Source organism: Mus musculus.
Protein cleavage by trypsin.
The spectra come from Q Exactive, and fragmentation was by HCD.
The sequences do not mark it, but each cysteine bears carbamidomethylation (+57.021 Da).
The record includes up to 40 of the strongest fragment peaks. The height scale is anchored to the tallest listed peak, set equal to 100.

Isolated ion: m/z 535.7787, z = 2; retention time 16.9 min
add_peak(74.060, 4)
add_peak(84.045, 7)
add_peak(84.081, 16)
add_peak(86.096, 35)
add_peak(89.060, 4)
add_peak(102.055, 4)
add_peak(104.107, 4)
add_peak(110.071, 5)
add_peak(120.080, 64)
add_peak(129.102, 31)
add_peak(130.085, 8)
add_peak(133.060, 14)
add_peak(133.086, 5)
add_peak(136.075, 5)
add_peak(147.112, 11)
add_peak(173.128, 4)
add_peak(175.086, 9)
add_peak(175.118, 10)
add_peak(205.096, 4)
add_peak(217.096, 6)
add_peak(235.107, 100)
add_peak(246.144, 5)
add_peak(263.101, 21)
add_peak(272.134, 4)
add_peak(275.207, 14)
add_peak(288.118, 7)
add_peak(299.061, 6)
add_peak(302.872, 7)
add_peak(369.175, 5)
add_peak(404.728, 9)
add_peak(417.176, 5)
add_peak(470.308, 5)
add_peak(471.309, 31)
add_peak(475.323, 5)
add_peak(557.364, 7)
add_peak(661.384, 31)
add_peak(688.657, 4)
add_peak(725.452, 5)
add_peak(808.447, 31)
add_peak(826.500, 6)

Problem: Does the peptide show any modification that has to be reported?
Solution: No, nothing to report.

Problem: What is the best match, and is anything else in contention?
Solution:
- DFFGETVKK, very strong

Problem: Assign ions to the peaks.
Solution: 74.060 (Imm-T), 84.045 (Imm-E-H2O), 84.081 (Imm-K-NH3), 102.055 (Imm-E), 120.080 (Imm-F), 129.102 (y1-H2O), 130.085 (y1-NH3), 147.112 (y1), 205.096 (internal FG), 235.107 (a2), 263.101 (b2), 275.207 (y2), 288.118 (internal GET), 404.728 (y7^2), 475.323 (y4), 661.384 (y6), 808.447 (y7)

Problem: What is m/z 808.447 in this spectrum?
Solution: The signal at m/z 808.447 corresponds to y7, namely the last 7 residues (FGETVKK), charge 1+.

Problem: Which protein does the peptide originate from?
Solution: Glutathione S-transferase kappa 1 (Gstk1, Q9DCM2), residues 86 to 94.

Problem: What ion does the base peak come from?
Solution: At m/z 235.107: a2, corresponding to the first 2 residues (DF), charge 1+, minus CO.